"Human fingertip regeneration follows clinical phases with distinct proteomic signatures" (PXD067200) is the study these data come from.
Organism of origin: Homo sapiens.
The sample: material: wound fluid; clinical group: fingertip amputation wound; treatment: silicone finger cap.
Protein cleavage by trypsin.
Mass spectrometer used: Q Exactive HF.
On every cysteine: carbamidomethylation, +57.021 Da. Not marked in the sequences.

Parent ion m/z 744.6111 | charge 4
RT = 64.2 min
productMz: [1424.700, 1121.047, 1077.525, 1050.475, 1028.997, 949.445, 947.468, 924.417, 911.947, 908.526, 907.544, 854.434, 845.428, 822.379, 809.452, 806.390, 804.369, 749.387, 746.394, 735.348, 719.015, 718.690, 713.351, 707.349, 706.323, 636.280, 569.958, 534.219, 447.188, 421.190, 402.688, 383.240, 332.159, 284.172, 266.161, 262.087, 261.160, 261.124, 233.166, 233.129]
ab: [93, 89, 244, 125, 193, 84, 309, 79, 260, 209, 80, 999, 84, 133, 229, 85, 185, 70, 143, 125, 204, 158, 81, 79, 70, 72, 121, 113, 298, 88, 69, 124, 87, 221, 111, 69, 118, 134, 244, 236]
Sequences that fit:
* FLCTGGVSPYADPNTCRGDSGGPLIVHK (0.90)
Mods: only the fixed ones
Precursor mass error: +2.9 ppm
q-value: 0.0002
Protein's organism: Homo sapiens
Ion assignments: 284.17 -> y2 +HK; 383.24 -> y3 +V; 907.54 -> y9; 854.43 -> y16^2; 569.96 -> y16^3; 911.95 -> y17^2 +D; 947.47 -> y18^2 +A; 1029.00 -> y19^2 +Y; 1077.53 -> y20^2 +P; 718.69 -> y20^3; 1121.05 -> y21^2 +S; 261.16 -> b2 +FL; 421.19 -> b3 +C; 636.28 -> b6 +TGG; 735.35 -> b7 +V; 822.38 -> b8 +S; 266.16 -> y2-H2O; 845.43 -> y16-H2O^2; 804.37 -> b8-H2O; 233.17 -> a2; 233.13 -> int. PY-CO; 261.12 -> int. PY; 262.09 -> int. CT; 332.16 -> int. PYA; 447.19 -> int. PYAD